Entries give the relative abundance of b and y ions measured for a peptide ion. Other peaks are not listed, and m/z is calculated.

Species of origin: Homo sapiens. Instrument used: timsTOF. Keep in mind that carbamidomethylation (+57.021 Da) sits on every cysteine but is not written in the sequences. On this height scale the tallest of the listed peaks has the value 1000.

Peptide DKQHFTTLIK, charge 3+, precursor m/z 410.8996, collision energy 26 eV
<pre>
mass = 260.197, int = 697, ann = y2
mass = 372.188, int = 444, ann = b3
mass = 373.281, int = 394, ann = y3
mass = 429.709, int = 1000, ann = b7++
mass = 430.255, int = 556, ann = y7++
mass = 474.329, int = 472, ann = y4
mass = 486.251, int = 726, ann = b8++
mass = 494.285, int = 430, ann = y8++
mass = 509.247, int = 507, ann = b4
mass = 575.376, int = 528, ann = y5
mass = 656.315, int = 394, ann = b5
mass = 757.363, int = 662, ann = b6
mass = 858.410, int = 380, ann = b7
mass = 971.495, int = 324, ann = b8
</pre>

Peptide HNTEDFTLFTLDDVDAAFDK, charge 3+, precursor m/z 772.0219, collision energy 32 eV
<pre>
mass = 409.208, int = 351, ann = y3
mass = 423.175, int = 369, ann = b7++
mass = 479.717, int = 299, ann = b8++
mass = 480.245, int = 485, ann = y4
mass = 482.199, int = 399, ann = b4
mass = 551.282, int = 261, ann = y5
mass = 553.251, int = 571, ann = b9++
mass = 554.761, int = 586, ann = y10++
mass = 597.226, int = 164, ann = b5
mass = 603.775, int = 437, ann = b10++
mass = 605.285, int = 630, ann = y11++
mass = 660.317, int = 388, ann = b11++
mass = 666.309, int = 351, ann = y6
mass = 678.820, int = 209, ann = y12++
mass = 744.295, int = 604, ann = b6
mass = 765.378, int = 272, ann = y7
mass = 775.344, int = 235, ann = b13++
mass = 785.885, int = 466, ann = y14++
mass = 845.342, int = 306, ann = b7
mass = 880.405, int = 343, ann = y8
mass = 882.392, int = 198, ann = b15++
mass = 917.910, int = 168, ann = b16++
mass = 953.429, int = 261, ann = b17++
mass = 958.427, int = 802, ann = b8
mass = 995.432, int = 1000, ann = y9
mass = 1105.495, int = 146, ann = b9
mass = 1108.516, int = 425, ann = y10
mass = 1206.543, int = 209, ann = b10
mass = 1209.563, int = 563, ann = y11
mass = 1356.632, int = 78, ann = y12
</pre>

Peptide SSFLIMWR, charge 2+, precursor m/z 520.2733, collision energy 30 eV
<pre>
mass = 322.140, int = 222, ann = b3
mass = 361.198, int = 336, ann = y2
mass = 435.224, int = 185, ann = b4
mass = 492.239, int = 593, ann = y3
mass = 548.308, int = 139, ann = b5
mass = 605.323, int = 709, ann = y4
mass = 718.407, int = 1000, ann = y5
mass = 865.475, int = 497, ann = y6
mass = 952.507, int = 53, ann = y7
</pre>